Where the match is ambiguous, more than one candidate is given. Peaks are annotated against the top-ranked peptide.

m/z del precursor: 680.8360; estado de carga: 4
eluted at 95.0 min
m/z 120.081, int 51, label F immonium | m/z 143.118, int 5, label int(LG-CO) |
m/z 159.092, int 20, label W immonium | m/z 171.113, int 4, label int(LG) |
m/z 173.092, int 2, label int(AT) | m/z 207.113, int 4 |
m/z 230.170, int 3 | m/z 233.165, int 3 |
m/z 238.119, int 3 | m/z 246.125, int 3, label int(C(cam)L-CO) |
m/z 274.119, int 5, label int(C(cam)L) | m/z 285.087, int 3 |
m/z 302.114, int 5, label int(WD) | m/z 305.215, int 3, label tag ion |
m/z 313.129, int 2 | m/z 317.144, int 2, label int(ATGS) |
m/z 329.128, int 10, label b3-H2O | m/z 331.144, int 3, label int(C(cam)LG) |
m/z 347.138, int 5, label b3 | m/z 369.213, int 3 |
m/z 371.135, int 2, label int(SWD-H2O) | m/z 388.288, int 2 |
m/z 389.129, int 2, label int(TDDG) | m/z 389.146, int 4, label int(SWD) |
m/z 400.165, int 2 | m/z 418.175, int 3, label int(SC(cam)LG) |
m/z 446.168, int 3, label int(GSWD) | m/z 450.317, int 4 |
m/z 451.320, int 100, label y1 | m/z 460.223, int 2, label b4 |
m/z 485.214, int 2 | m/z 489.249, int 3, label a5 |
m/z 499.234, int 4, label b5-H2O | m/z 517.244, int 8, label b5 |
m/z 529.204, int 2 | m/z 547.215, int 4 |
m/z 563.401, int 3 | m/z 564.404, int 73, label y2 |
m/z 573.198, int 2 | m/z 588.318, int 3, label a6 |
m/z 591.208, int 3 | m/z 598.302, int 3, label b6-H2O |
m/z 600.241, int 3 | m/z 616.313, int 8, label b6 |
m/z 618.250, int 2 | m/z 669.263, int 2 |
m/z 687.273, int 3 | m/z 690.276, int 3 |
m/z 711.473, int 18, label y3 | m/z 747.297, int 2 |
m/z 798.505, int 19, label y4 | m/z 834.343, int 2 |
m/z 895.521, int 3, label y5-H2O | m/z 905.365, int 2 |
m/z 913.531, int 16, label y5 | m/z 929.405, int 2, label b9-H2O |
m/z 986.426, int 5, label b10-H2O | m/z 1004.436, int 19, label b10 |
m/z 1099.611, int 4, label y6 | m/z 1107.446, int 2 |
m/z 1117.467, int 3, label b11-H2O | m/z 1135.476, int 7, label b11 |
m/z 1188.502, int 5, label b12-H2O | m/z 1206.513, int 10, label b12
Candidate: VSC(cam)LGVTDDGMAVATGSWDSFLK(tmtpro)
Certainty: 0.99
PTMs: carbamidomethylation on C3 and a TMTpro tag on K23
Elemental formula: C112[13C]7H187N27[15N]2O39S2
Measured neutral mass: 2719.315 Da
Residues whose order the peaks leave open: V1-C3, T7-G10, V13-S17

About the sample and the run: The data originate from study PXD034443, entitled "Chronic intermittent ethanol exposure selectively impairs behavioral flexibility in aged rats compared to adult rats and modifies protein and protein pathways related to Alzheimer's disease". Species: Rattus norvegicus. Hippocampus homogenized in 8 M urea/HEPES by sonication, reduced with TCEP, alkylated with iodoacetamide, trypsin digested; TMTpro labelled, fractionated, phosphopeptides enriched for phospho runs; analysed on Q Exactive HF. Experimental condition: material: hippocampus; time: young adult (8 weeks old at start); tmt mix: ethanol gavage and water gavage rats; fraction: 23. The sample was digested using trypsin. MS used: Q Exactive HF.